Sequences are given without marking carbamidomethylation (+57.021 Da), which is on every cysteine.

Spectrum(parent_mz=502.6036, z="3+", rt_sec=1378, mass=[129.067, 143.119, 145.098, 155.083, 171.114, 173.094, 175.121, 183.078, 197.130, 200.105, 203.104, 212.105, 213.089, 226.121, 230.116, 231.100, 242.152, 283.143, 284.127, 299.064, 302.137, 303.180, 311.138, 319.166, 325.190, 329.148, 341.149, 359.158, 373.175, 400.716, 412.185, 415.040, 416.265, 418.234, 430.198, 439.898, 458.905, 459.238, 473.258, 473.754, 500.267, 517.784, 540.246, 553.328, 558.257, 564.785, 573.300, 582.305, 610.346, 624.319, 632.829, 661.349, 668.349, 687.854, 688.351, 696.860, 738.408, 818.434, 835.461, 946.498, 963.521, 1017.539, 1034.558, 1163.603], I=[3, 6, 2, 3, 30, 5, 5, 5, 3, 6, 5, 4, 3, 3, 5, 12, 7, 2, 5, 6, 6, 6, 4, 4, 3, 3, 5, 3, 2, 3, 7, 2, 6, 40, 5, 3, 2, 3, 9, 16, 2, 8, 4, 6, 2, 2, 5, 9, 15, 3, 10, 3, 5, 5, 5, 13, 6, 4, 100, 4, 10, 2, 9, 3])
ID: LGATEAQPQGHLQR
Certainty: 0.99
Not ruled out: none found
Modified residues: none | Matched intensity: 87% | Protein match: Class A basic helix-loop-helix protein 15 (BHLHA15, Q7RTS1) | Order taken from the database: none
Peak assignments: 835.461 -> y7 | 418.234 -> y7++ | 171.114 -> b2 | 473.754 -> y8-NH3++ | 610.346 -> y5 | 696.860 -> y13++ | 231.100 -> int(TE) | 632.829 -> y11++ | 963.521 -> y8 | 582.305 -> y10++ | 1034.558 -> y9 | 517.784 -> y9++ | 242.152 -> b3 | 143.119 -> a2 | 200.105 -> int(AQ) | 302.137 -> int(ATE) | 416.265 -> y3 | 738.408 -> y6 | 553.328 -> y4 | 303.180 -> y2 | 175.121 -> y1 | 688.351 -> y13-NH3++ | 203.104 -> int(TE-CO) | 173.094 -> int(AT) | 573.300 -> y10-H2O++ | 430.198 -> int(TEAQ) | 687.854 -> y13-H2O++ | 284.127 -> int(ATE-H2O) | 230.116 -> int(GAT) | 668.349 -> y12++ | 212.105 -> int(GAT-H2O) | 311.138 -> int(EAQ-H2O) | 818.434 -> y7-NH3 | 946.498 -> y8-NH3 | 226.121 -> int(QP) | 213.089 -> int(TE-H2O) | 155.083 -> int(AT-H2O) | 329.148 -> int(EAQ) | 1163.603 -> y10 | 624.319 -> y11-NH3++ | 325.190 -> b4-H2O | 359.158 -> int(GATE) | 129.067 -> int(GA) | 661.349 -> int(PQGHLQ) | 373.175 -> int(ATEA) | 145.098 -> int(AT-CO) | 1017.539 -> y9-NH3 | 283.143 -> int(PQG)

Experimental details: The sample was taken from Homo sapiens. Acquired with HCD fragmentation.